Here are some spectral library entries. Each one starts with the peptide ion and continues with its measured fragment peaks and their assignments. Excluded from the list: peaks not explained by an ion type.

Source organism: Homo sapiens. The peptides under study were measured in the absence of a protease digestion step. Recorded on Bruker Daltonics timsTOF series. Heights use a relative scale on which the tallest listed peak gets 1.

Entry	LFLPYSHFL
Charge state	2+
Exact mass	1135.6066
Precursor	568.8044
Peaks
productMz = 225.096; intensity = 0.01; assignment = int. SH
productMz = 233.161; intensity = 0.06; assignment = a2+
productMz = 261.155; intensity = 0.05; assignment = b2+
productMz = 388.158; intensity = 0.01; assignment = int. YSH
productMz = 416.223; intensity = 0.09; assignment = y3+
productMz = 461.236; intensity = 0.01; assignment = int. LPYS
productMz = 485.210; intensity = 0.09; assignment = int. PYSH
productMz = 503.251; intensity = 0.07; assignment = y4+
productMz = 535.232; intensity = 0.01; assignment = int. YSHF
productMz = 632.279; intensity = 0.15; assignment = int. PYSHF
productMz = 666.316; intensity = 0.06; assignment = y5+
productMz = 745.362; intensity = 0.10; assignment = y6-H2O+
productMz = 763.371; intensity = 1.00; assignment = y6+
productMz = 840.436; intensity = 0.01; assignment = b7-H2O+
productMz = 858.457; intensity = 0.03; assignment = b7+
productMz = 876.457; intensity = 0.42; assignment = y7+
productMz = 1023.522; intensity = 0.05; assignment = y8+
END
Certainty: confident

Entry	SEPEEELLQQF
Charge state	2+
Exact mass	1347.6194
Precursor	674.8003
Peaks
productMz = 257.124; intensity = 0.07; assignment = int. QQ
productMz = 277.114; intensity = 0.15; assignment = y2-NH3+
productMz = 294.139; intensity = 0.19; assignment = y2+
productMz = 356.139; intensity = 0.32; assignment = int. EPE
productMz = 404.189; intensity = 0.23; assignment = y3-H2O+
productMz = 405.182; intensity = 0.47; assignment = y3-NH3+
productMz = 422.199; intensity = 0.17; assignment = y3+
productMz = 485.184; intensity = 0.55; assignment = int. EPEE
productMz = 518.261; intensity = 0.09; assignment = y4-NH3+
productMz = 535.283; intensity = 0.08; assignment = y4+
productMz = 554.206; intensity = 0.12; assignment = b5-H2O+
productMz = 572.220; intensity = 0.16; assignment = b5+
productMz = 598.267; intensity = 1.00; assignment = int. PEEEL
productMz = 648.364; intensity = 0.30; assignment = y5+
productMz = 701.263; intensity = 0.41; assignment = b6+
productMz = 711.349; intensity = 0.66; assignment = int. PEEELL
productMz = 786.354; intensity = 0.05; assignment = a7+
productMz = 796.334; intensity = 0.56; assignment = b7-H2O+
productMz = 814.346; intensity = 0.70; assignment = b7+
productMz = 909.414; intensity = 0.24; assignment = b8-H2O+
productMz = 927.426; intensity = 0.36; assignment = b8+
productMz = 1055.477; intensity = 0.21; assignment = b9+
productMz = 1115.528; intensity = 0.06; assignment = y9-NH3+
productMz = 1132.543; intensity = 0.32; assignment = y9+
productMz = 1165.523; intensity = 0.06; assignment = b10-H2O+
END
Certainty: fairly confident

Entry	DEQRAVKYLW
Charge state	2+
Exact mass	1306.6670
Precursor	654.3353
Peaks
productMz = 318.179; intensity = 0.01; assignment = y2+
productMz = 596.820; intensity = 0.06; assignment = y9++
productMz = 609.332; intensity = 0.03; assignment = y4+
productMz = 645.315; intensity = 0.01; assignment = precursor-H2O++
productMz = 671.350; intensity = 0.05; assignment = a6+
productMz = 699.336; intensity = 0.10; assignment = b6+
productMz = 700.330; intensity = 0.04; assignment = b6+ isotope
productMz = 810.391; intensity = 0.02; assignment = b7-NH3+
productMz = 827.429; intensity = 0.10; assignment = b7+
productMz = 972.475; intensity = 0.02; assignment = b8-H2O+
productMz = 973.462; intensity = 0.02; assignment = b8-NH3+
productMz = 990.498; intensity = 0.19; assignment = b8+
productMz = 1103.583; intensity = 0.16; assignment = b9+
productMz = 1307.662; intensity = 1.00; assignment = precursor+
END
Certainty: confident